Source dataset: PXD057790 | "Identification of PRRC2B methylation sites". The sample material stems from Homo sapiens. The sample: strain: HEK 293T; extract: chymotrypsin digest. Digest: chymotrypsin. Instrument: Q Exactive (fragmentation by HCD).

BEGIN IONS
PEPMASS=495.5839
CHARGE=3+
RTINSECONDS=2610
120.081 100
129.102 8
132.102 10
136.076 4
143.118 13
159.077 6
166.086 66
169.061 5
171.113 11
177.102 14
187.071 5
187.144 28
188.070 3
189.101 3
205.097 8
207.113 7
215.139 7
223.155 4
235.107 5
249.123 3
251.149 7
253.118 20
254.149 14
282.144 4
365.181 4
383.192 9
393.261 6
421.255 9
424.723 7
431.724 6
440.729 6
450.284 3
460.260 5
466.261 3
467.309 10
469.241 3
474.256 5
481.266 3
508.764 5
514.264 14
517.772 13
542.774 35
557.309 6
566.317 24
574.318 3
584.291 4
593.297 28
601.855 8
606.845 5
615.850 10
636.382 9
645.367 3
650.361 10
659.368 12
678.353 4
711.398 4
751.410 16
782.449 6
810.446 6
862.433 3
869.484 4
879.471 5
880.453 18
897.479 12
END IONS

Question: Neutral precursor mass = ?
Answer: 1483.730 Da, i.e. (m/z − 1.00728) × 3.

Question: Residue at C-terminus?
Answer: It is phenylalanine (F).

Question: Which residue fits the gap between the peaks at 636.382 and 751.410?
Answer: The peaks are 115.028 apart, matching aspartate (D) with residue mass 115.027.

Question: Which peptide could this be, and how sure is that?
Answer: {"EGITGFEDSVRKF": "99%"}

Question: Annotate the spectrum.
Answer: imm F (120.081) | y1 (166.086) | y9++ (542.774) | y10++ (593.297) | IT-CO internal (187.144) | y7 (880.453) | y6 (751.410) | GF-CO internal (177.102) | y8++ (514.264) | GI-CO internal (143.118) | GI internal (171.113) | y5 (636.382) | b4-H2O (383.192) | GF internal (205.097) | IT internal (215.139) | y7++ (440.729) | y7-H2O++ (431.724) | a2 (159.077) | b2-H2O (169.061) | b2 (187.071) | y10-H2O++ (584.291) | y12++ (678.353) | b3-H2O (282.144) | y3 (450.284) | y7-H2O (862.433)

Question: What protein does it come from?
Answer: Eukaryotic translation initiation factor 3 subunit K (EIF3K, Q9UBQ5), residues 129 to 141.